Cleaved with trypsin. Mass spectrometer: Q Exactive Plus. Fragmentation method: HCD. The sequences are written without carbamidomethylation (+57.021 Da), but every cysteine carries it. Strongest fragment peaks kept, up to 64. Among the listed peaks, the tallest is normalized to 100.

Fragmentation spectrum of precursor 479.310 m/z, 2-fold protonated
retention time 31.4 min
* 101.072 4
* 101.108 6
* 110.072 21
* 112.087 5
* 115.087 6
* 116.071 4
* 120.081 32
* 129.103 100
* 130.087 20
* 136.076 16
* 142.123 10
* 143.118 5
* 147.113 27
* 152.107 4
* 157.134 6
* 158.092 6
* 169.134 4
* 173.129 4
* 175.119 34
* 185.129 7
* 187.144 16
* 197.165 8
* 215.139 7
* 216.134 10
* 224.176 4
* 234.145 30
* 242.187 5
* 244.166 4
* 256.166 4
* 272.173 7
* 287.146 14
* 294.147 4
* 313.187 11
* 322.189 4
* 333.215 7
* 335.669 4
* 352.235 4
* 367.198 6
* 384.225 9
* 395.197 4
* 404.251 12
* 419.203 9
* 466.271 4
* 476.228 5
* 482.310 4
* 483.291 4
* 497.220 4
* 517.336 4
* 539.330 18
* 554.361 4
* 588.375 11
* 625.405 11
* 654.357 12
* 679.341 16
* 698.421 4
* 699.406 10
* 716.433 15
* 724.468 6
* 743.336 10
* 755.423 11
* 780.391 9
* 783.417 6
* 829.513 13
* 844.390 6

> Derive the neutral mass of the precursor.
956.605 Da, which is the difference m/z − 1.00728 multiplied by 2.

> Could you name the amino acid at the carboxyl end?
K = lysine.

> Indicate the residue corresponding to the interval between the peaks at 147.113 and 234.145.
With a residue mass of 87.032, serine (S) matches the gap of 87.032.

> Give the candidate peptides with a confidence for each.
1. KLQAIAVSK | 99%

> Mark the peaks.
y1-H2O = 129.10, y2 = 234.15, y1 = 147.11, y1-NH3 = 130.09, y7 = 716.43, y8 = 829.51, y4 = 404.25, y6 = 588.38, int. LQA = 313.19, b6 = 625.41, y7-NH3 = 699.41, y2-H2O = 216.13, int. QAIA = 384.23, y3 = 333.22, b7 = 724.47, a1 = 101.11, b2 = 242.19, b5 = 554.36, y7-H2O = 698.42, y5 = 517.34, b3-H2O = 352.24, immonium Q = 101.07, int. AIA = 256.17, b2-H2O = 224.18

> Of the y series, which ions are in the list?
y1, y2, y3, y4, y5, y6, y7 and y8.